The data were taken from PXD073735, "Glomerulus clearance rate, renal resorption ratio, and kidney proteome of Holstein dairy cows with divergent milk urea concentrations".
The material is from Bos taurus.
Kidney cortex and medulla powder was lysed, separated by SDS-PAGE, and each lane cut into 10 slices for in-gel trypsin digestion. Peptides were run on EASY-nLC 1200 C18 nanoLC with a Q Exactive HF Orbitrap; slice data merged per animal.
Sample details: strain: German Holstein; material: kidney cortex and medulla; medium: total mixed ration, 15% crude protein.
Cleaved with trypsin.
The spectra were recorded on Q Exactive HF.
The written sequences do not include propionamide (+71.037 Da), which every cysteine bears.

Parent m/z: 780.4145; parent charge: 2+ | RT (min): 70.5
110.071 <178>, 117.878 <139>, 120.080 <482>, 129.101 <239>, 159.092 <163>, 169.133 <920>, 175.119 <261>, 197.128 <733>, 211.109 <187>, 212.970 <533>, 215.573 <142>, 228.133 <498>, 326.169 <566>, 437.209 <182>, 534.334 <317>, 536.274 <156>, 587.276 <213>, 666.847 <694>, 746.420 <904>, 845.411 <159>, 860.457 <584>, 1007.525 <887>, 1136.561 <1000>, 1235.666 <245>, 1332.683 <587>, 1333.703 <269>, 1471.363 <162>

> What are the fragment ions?
120.08: imm. F, 169.13: internal PV-CO, 175.12: y1, 197.13: internal PV, 211.11: b2-NH3, 228.13: b2, 326.17: internal PVE, 534.33: y4, 536.27: b5-NH3, 587.28: internal PVEFN, 666.85: y11^2, 746.42: y6, 860.46: y7, 1007.53: y8, 1136.56: y9, 1332.68: y11

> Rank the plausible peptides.
INPVEFNPDFIVR, 99%

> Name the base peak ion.
What appears at m/z 1136.561 is y9, namely the last 9 residues (EFNPDFIVR), charge 1+.